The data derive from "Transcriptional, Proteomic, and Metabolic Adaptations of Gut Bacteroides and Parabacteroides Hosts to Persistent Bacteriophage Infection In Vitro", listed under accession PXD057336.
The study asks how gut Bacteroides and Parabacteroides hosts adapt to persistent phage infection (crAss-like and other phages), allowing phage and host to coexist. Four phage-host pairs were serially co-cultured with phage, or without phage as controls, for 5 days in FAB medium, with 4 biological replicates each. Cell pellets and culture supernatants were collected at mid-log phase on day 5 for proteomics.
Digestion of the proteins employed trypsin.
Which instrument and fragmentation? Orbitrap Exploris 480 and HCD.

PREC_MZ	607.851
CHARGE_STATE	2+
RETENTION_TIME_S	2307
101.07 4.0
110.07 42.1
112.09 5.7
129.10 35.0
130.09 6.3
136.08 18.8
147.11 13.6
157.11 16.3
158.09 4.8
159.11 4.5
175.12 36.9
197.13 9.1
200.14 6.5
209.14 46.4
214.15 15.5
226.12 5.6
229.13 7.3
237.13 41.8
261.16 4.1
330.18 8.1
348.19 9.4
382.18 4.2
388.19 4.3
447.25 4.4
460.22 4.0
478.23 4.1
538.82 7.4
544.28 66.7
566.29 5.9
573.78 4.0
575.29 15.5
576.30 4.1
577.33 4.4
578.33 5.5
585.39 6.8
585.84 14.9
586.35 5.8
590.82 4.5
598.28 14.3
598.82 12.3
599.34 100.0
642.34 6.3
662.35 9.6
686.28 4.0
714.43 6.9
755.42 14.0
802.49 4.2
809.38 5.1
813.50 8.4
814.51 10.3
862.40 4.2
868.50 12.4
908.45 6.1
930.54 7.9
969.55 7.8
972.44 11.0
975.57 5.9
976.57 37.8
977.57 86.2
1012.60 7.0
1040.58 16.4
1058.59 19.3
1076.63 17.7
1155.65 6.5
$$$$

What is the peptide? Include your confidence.
RQQASAIITAR
Probability correct: 99%

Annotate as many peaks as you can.
175.12 = y_1, 802.49 = y_8, 930.54 = y_9, 1058.59 = y_10, 642.34 = b_6, 755.42 = b_7, 868.50 = b_8, 969.55 = b_9, 1040.58 = b_10, 157.11 = y_1-H2O, 158.09 = y_1-NH3, 229.13 = y_2-NH3, 330.18 = y_3-NH3, 1012.60 = a_10, 599.34 = p-NH3++, 101.07 = Q immonium, 112.09 = R-NH3 immonium

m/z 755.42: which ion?
m/z: 755.42 | Ion: b_7 | Description: the first 7 residues (RQQASAI), charge 1+

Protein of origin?
SPFH domain / Band 7 family protein (BILFYP9_03393, A0A6N2WD99, Bacteroides intestinalis), residues 250 to 260 (not unique: other genes encoding it, 5).